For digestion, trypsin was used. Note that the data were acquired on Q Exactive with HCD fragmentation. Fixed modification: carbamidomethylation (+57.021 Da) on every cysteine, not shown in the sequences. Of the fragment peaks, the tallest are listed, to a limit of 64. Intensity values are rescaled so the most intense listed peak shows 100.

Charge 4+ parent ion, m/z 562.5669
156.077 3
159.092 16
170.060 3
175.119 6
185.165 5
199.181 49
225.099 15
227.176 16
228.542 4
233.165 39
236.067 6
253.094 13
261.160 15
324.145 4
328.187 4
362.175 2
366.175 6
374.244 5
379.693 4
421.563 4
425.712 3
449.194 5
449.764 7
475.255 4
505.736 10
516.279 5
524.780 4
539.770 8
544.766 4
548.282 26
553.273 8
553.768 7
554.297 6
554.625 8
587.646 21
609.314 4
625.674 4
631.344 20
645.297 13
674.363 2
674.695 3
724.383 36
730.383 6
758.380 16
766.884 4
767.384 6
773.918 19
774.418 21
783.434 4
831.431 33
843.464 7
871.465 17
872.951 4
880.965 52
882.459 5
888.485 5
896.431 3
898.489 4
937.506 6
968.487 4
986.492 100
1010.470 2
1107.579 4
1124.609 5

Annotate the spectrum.
y1 +R	175.12
y7++	449.76
y9 +PE	1124.61
y10++ +H	631.34
y11++ +W	724.38
y12++ +V	773.92
y12+++	516.28
y13++ +D	831.43
y13+++	554.63
y14++ +V	880.97
y14+++	587.65
y15++ +I	937.51
y16+++ +F	674.36
b2 +LI	227.18
b3 +F	374.24
y9-NH3++	554.30
a2	199.18
internal-IF-CO	233.17
internal-IF	261.16
internal-WH	324.15
internal-IVD	328.19
internal-FIVD	475.26
immonium W	159.09
y16+++ iso1	674.70
y12++ iso1	774.42

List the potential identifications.
LIFIVDVWHPELTPQQRR (99%)

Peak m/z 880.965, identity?
Identity of m/z 880.965: y14++ - the last 14 residues (VDVWHPELTPQQRR), charge 2+.

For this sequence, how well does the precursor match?
The computed m/z is 562.5654; the error is therefore +2.7 ppm.

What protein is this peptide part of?
Aspartyl/asparaginyl beta-hydroxylase (Asph, Q8BSY0), residues 719 to 736.